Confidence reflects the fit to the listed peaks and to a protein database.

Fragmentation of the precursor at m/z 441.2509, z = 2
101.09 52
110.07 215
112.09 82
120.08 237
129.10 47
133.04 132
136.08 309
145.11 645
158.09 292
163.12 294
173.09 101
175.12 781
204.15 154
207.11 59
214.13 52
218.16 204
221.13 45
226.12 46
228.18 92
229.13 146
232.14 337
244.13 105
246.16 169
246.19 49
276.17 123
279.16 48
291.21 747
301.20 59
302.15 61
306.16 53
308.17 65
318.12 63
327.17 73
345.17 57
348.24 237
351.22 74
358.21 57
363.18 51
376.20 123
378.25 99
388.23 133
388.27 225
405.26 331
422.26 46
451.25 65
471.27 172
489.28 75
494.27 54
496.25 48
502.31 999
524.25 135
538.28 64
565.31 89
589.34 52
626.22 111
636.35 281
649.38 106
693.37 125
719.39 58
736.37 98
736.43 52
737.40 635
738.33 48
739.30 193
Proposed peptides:
  (itraq4)-TAATFAR, 0.75
  (itraq4)-SVGTFAR, 0.25
The evidence is split between these peptides.
Interpreted peaks (best match): y(1) 175.12, cleaved tag 145.11, y(1)-NH3 158.09, b(5) 636.35, imm. F 120.08, a(1) 218.16, b(4)-H2O 471.27, b(1) 246.16, y(2)-NH3 229.13, b(3) 388.23, y(3)-NH3 376.20, internal AAT 244.13, y(5) 565.31, imm. R-NH3 112.09, b(4) 489.28, y(4) 494.27, internal AAT-H2O 226.12

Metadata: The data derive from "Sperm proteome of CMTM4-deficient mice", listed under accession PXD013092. In terms of species, the sample is from Mus musculus. Recorded for this sample: material: sperm; itraq mix: Cmtm4 knockout and wild type. The peptides result from digestion with trypsin. Measured on Q Exactive.